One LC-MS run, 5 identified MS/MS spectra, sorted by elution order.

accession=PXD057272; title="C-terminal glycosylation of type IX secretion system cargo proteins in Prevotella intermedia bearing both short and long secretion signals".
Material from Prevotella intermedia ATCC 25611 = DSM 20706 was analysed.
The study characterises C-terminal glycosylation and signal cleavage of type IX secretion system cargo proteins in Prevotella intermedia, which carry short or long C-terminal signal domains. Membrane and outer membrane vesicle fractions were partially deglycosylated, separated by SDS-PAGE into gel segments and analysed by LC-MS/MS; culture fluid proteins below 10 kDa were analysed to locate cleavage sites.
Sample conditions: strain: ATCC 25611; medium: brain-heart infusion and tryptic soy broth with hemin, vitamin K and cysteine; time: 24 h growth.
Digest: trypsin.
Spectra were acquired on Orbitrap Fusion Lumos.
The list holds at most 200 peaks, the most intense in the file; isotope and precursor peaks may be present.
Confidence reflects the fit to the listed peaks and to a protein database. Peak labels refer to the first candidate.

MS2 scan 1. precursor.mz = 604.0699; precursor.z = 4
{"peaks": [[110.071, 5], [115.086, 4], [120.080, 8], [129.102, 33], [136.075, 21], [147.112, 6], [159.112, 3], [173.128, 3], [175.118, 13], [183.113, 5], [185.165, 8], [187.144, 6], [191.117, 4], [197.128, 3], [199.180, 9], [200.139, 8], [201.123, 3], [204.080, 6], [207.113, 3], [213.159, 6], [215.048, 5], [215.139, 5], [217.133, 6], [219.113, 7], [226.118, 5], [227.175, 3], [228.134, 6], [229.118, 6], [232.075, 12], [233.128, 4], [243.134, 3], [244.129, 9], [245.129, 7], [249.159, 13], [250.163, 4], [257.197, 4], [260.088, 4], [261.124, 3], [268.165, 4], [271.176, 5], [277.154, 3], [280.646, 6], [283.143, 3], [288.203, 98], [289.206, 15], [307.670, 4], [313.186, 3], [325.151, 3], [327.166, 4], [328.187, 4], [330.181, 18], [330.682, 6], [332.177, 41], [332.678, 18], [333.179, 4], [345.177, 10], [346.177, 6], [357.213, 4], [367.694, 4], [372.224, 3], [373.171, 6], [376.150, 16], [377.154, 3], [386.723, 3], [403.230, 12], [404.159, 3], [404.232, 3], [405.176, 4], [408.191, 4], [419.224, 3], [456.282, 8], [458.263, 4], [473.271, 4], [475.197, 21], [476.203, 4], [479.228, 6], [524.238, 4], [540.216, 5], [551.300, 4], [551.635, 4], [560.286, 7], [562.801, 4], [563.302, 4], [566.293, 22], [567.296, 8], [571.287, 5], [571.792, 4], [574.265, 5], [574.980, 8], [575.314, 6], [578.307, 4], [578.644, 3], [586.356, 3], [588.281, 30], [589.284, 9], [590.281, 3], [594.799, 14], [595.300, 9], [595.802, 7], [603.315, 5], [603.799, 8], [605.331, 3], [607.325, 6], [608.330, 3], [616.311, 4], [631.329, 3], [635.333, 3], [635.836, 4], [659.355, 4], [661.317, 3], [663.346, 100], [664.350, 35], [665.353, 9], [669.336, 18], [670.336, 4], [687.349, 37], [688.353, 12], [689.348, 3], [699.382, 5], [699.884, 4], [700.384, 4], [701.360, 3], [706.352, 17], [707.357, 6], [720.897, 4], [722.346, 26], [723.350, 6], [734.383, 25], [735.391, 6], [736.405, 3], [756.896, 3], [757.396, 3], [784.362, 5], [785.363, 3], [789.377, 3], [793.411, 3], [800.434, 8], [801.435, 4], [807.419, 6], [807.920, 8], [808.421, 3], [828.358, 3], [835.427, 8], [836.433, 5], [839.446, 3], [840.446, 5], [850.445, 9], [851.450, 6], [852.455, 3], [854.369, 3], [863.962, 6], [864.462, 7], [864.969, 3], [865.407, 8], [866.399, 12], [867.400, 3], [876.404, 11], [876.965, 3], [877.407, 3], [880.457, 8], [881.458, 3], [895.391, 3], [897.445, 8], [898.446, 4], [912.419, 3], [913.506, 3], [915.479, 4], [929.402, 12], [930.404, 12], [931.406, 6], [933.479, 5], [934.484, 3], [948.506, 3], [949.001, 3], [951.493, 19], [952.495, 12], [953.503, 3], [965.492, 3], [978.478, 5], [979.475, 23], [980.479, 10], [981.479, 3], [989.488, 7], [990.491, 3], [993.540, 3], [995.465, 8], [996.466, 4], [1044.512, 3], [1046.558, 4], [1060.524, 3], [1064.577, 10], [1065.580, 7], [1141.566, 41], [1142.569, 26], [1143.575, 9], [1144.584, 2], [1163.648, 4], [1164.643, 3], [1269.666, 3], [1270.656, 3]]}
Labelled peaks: immonium F = 120.080; immonium Y = 136.075; y1 = 175.118; int IV-CO = 185.165; int LT-CO = 187.144; int LT-H2O = 197.128; int DI-CO = 201.123; a2 = 204.080; int IV = 213.159; int LT = 215.139; int PF-CO = 217.133; int DI = 229.118; b2 = 232.075; int PY-CO = 233.128; int KD = 244.129; int PF = 245.129; int KK = 257.197; int PY = 261.124; y2-NH3 = 271.176; y2 = 288.203; y2 iso1 = 289.206; int TDK-H2O = 327.166; int DIV = 328.187; y5²⁺ = 332.177; y5²⁺ iso1 = 332.678; y5²⁺ iso2 = 333.179; int TDK = 345.177; int KDI = 357.213; y6²⁺ = 367.694; int DKK = 372.224; int PYD = 376.150; int PYD iso1 = 377.154; y3 = 403.230; int C[Carbamidomethyl]KD = 404.159; y3 iso1 = 404.232; int PFY = 408.191; int KDIV = 456.282; int LTDK = 458.263; int TDKK = 473.271; b4 = 475.197; b4 iso1 = 476.203; int PFYA = 479.228; a5 = 560.286; y4 = 566.293; y4 iso1 = 567.296; y9²⁺ = 571.287; y9²⁺ iso1 = 571.792; b5 = 588.281; b5 iso1 = 589.284; y10²⁺ = 635.333; y10²⁺ iso1 = 635.836; a6 = 659.355; y5 = 663.346; y5 iso1 = 664.350; y5 iso2 = 665.353; b6-H2O = 669.336; b6-H2O iso1 = 670.336; b6 = 687.349; b6 iso1 = 688.353; y11²⁺ = 699.382; y11²⁺ iso1 = 699.884; y11²⁺ iso2 = 700.384; y6 = 734.383; y6 iso1 = 735.391; y12²⁺ = 756.896; y12²⁺ iso1 = 757.396; b7 = 800.434; b7 iso1 = 801.435; y13²⁺ = 807.419; y13²⁺ iso1 = 807.920; y13²⁺ iso2 = 808.421; b14²⁺ = 840.446; y14²⁺ = 863.962; y14²⁺ iso1 = 864.462; y14²⁺ iso2 = 864.969; y7 = 897.445; y7 iso1 = 898.446; b16-H2O²⁺ = 915.479; y8 = 1044.512; y9 = 1141.566; y9 iso1 = 1142.569; y9 iso2 = 1143.575; y9 iso3 = 1144.584; y10 = 1269.666
Best hit: AC[Carbamidomethyl]KDIVLTDKKPFYAPYDIR
Confidence in the match: confident
Not ruled out: none in contention
Elemental formula: C111H173N27O31S | Calculated mass: 2412.2512 Da

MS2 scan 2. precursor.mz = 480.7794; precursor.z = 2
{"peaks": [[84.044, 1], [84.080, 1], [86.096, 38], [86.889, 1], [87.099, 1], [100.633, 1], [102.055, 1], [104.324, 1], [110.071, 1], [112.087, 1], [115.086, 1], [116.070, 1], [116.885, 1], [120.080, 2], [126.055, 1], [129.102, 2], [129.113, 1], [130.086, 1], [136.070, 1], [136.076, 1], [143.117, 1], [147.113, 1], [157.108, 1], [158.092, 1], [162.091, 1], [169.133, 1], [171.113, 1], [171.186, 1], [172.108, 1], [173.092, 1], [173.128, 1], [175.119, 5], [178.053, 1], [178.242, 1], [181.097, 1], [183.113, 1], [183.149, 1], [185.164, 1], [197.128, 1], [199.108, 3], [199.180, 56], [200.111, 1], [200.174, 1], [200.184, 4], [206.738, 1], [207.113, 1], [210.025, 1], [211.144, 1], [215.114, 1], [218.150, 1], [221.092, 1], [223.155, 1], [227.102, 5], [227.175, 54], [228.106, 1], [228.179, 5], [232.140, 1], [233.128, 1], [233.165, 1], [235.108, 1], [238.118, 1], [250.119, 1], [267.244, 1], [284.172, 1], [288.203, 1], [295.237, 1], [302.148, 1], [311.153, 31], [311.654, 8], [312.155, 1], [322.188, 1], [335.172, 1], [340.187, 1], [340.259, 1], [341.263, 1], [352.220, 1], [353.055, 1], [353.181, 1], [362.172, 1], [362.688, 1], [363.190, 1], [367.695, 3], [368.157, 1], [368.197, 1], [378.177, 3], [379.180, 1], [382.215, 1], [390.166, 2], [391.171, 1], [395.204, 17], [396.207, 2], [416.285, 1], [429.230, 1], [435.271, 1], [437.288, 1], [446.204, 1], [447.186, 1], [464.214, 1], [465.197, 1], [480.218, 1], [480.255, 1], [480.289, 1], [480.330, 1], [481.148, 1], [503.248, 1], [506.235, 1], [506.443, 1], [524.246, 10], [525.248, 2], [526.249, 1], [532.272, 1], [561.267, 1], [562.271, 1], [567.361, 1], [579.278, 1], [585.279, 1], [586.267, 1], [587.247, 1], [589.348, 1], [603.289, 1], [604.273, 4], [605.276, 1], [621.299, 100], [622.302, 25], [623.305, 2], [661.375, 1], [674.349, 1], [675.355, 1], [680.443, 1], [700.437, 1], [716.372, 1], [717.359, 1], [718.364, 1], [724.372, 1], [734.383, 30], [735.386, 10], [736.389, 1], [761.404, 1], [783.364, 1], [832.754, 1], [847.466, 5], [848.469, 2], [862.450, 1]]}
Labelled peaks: immonium E-H2O = 84.044; immonium L/I = 86.096; immonium L/I iso1 = 87.099; immonium E = 102.055; immonium R-NH3 = 112.087; immonium R = 129.113; immonium Y = 136.076; y1-H2O = 157.108; y1-NH3 = 158.092; y1 = 175.119; int LP-CO = 183.149; int PE-CO = 199.108; a2 = 199.180; int PE-CO iso1 = 200.111; a2 iso1 = 200.184; int LP = 211.144; y2-NH3 = 215.114; int YG = 221.092; int PE = 227.102; b2 = 227.175; int PE iso1 = 228.106; b2 iso1 = 228.179; y2 = 232.140; y5-H2O²⁺ = 302.148; y5²⁺ = 311.153; y5²⁺ iso1 = 311.654; y5²⁺ iso2 = 312.155; int LPE = 340.187; b3 = 340.259; b3 iso1 = 341.263; y6²⁺ = 367.695; y6²⁺ iso1 = 368.197; y3-NH3 = 378.177; y3-NH3 iso1 = 379.180; int PEY = 390.166; int PEY iso1 = 391.171; y3 = 395.204; y3 iso1 = 396.207; int PEYG = 447.186; int LPEY = 503.248; y4-H2O = 506.235; y4 = 524.246; y4 iso1 = 525.248; y4 iso2 = 526.249; y5-H2O = 603.289; y5-NH3 = 604.273; y5-NH3 iso1 = 605.276; y5 = 621.299; y5 iso1 = 622.302; y5 iso2 = 623.305; y6-H2O = 716.372; y6-NH3 = 717.359; y6-NH3 iso1 = 718.364; y6 = 734.383; y6 iso1 = 735.386; y6 iso2 = 736.389; y7 = 847.466; y7 iso1 = 848.469
Best hit: LLLPEYGR
Confidence in the match: confident
Not ruled out: none in contention
Elemental formula: C45H73N11O12 | Calculated mass: 959.5440 Da

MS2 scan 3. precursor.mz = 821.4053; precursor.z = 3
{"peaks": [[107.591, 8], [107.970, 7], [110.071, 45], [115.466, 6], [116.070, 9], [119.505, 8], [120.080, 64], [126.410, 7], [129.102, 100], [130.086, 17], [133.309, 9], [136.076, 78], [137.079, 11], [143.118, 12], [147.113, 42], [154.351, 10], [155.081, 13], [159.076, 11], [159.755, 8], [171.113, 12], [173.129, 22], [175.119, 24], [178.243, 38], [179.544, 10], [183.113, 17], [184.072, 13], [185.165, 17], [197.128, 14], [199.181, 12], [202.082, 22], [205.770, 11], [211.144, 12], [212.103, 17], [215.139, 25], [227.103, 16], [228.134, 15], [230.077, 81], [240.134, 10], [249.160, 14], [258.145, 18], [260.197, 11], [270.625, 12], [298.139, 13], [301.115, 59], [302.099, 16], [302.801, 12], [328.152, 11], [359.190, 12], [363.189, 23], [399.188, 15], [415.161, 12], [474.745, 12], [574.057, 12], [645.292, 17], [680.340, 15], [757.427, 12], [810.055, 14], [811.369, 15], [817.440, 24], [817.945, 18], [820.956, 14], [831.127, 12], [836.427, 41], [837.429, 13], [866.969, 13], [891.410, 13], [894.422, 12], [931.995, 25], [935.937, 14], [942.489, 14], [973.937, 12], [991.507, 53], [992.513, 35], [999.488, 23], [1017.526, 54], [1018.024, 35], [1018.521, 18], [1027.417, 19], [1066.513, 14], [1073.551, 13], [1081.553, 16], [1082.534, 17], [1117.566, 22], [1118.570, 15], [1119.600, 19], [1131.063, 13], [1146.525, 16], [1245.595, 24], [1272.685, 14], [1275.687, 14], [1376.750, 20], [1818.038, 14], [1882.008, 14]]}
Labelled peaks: immonium F = 120.080; y1-H2O = 129.102; y1-NH3 = 130.086; y1 = 147.113; a2 = 202.082; b2 = 230.077; y2-H2O = 258.145; b3 = 301.115; int GDE = 302.099; int SGIT = 359.190; y3 = 363.189; y16²⁺ = 817.440; y16²⁺ iso1 = 817.945; y17²⁺ = 866.969; y9 = 991.507; y9 iso1 = 992.513; y20²⁺ = 1017.526; y20²⁺ iso1 = 1018.024; y20²⁺ iso2 = 1018.521; y21²⁺ = 1081.553; y10 = 1119.600; y12 = 1275.687; y13 = 1376.750
Best hit: NDAQGDEVSGITGVKPGDIFVSEK
Confidence in the match: fairly confident
Not ruled out: none in contention
Elemental formula: C105H168N28O40 | Calculated mass: 2461.1973 Da

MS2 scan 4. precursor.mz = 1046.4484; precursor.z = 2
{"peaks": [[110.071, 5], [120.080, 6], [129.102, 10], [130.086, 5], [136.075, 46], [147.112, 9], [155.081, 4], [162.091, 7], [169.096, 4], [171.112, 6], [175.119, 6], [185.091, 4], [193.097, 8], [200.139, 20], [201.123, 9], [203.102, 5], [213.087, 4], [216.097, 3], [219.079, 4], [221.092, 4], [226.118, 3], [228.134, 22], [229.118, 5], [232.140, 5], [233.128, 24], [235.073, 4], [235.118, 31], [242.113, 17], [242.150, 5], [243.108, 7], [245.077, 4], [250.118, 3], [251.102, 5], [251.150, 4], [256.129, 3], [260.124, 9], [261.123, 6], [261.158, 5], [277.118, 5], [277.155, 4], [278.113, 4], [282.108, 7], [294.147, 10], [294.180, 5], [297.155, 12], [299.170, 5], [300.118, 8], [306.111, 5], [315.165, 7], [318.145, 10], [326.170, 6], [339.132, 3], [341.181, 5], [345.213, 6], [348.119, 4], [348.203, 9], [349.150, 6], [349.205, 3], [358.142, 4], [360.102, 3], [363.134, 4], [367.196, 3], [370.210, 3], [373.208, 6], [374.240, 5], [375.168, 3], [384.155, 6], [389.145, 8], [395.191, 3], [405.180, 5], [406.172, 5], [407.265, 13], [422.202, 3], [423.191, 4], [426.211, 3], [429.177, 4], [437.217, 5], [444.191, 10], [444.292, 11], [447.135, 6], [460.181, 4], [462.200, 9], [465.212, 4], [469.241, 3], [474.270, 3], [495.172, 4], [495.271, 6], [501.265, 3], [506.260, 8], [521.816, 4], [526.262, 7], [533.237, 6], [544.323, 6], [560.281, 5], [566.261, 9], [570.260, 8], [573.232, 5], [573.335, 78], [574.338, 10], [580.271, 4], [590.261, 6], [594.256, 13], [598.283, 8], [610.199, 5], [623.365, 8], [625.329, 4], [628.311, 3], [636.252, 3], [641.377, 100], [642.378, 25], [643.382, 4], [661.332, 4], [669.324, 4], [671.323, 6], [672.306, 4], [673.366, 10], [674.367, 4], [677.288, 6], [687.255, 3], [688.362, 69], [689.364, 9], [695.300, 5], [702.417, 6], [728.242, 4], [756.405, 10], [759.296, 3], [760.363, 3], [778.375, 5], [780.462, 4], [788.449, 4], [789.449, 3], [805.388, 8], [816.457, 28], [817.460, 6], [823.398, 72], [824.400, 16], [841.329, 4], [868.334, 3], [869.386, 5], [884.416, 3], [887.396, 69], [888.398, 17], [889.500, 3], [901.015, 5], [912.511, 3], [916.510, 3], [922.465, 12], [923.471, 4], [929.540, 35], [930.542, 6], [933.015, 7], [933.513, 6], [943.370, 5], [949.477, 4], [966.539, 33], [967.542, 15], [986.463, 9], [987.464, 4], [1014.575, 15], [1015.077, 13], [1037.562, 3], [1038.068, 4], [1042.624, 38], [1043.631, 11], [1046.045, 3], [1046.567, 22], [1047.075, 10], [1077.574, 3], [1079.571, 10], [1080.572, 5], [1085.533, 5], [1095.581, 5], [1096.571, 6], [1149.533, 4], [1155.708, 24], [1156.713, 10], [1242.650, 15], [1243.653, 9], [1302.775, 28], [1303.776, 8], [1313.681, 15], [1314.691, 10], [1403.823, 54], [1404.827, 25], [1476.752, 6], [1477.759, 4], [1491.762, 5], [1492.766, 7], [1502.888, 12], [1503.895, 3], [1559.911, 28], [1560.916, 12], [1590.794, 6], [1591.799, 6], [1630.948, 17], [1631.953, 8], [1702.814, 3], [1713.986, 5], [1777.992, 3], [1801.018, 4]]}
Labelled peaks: immonium F = 120.080; y1-H2O = 129.102; y1-NH3 = 130.086; immonium Y = 136.075; y1 = 147.112; a2 = 193.097; b2 = 221.092; y2-NH3 = 277.118; y2 = 294.147; b3 = 384.155; y3-H2O = 405.180; y3 = 423.191; y4-CH4SO = 506.260; y9-H2O²⁺ = 566.261; y4 = 570.260; y5-CH4SO = 669.324; y7-CH4SO = 823.398; y7-CH4SO iso1 = 824.400; y7-H2O = 869.386; y7 = 887.396; y7 iso1 = 888.398; y8-CH4SO = 922.465; y8-CH4SO iso1 = 923.471; b8 = 943.370; y8 = 986.463; y8 iso1 = 987.464; y9-CH4SO = 1085.533; y9 = 1149.533
Best hit: GYYSDEDLYVPGYFEM[Oxidation]K
Confidence in the match: fairly confident
Not ruled out: none in contention
Elemental formula: C97H130N18O32S | Calculated mass: 2090.8819 Da
Apparently also in the isolation window: NLSM[Oxidation]AGVTFIIIKDEVLGR [z=2] - y1 = 175.119; b2 = 228.134; y2 = 232.140; b3 = 315.165; y4 = 444.292; b4 = 462.200; b5 = 533.237; y5 = 573.335; b6 = 590.261; y6 = 688.362; y7 = 816.457; y8 = 929.540; y9 = 1042.624; y10 = 1155.708; y11 = 1302.775; y12 = 1403.823; y13 = 1502.888; y14 = 1559.911; y15 = 1630.948; y16 = 1777.992

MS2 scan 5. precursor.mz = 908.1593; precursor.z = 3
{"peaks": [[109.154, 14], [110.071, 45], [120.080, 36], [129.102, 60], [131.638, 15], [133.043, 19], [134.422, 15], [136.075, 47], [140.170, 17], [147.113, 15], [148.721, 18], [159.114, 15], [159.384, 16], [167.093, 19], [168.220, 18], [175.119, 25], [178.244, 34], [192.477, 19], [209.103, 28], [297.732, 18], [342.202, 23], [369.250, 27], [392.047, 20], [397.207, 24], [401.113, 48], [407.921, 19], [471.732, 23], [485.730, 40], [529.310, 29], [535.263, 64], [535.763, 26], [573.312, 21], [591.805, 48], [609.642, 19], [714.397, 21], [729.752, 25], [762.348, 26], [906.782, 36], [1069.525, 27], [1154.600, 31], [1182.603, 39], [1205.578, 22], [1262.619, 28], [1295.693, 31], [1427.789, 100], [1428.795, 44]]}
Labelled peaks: immonium H = 110.071; immonium F = 120.080; immonium Y = 136.075; y1 = 175.119; b2 = 209.103; int GVVL = 369.250; int IPEG = 397.207; b9²⁺ = 485.730; y5 = 529.310; b10²⁺ = 535.263; b10²⁺ iso1 = 535.763; b11²⁺ = 591.805; y13²⁺ = 714.397; b10 = 1069.525; a11 = 1154.600; b11 = 1182.603; b12 = 1295.693; y13 = 1427.789; y13 iso1 = 1428.795
Best hit: AHDGRNYGVVLIPEGLIEFIPSIGR
Confidence in the match: fairly confident
Not ruled out: none in contention
Elemental formula: C124H196N34O35 | Calculated mass: 2721.4602 Da